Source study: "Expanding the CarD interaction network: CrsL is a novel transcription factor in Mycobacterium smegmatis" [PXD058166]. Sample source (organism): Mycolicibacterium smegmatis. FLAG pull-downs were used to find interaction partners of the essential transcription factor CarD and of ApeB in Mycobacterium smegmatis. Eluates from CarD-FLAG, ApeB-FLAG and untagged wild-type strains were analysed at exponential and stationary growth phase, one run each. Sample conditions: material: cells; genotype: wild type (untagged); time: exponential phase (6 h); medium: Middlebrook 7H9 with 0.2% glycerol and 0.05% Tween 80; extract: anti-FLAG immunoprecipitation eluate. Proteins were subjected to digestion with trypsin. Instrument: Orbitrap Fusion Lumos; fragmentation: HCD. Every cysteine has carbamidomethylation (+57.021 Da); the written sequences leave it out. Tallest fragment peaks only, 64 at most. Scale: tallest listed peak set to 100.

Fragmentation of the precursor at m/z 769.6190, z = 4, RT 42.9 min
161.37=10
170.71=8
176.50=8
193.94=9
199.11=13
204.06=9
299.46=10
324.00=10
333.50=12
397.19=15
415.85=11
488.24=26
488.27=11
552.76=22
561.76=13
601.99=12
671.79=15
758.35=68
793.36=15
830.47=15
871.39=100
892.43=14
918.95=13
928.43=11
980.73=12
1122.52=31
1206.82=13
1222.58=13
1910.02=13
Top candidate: DGRFGPYVTEVLPEPEDGGDDGTAGTPAKK, 60%
Annotation: 199.11 is internal-TP, 397.19 is b7++, 488.24 is b9-H2O++, 552.76 is b10-H2O++, 561.76 is b10++, 758.35 is y16++, 793.36 is b7, 830.47 is y9, 871.39 is y18++, 892.43 is b8, 1122.52 is b10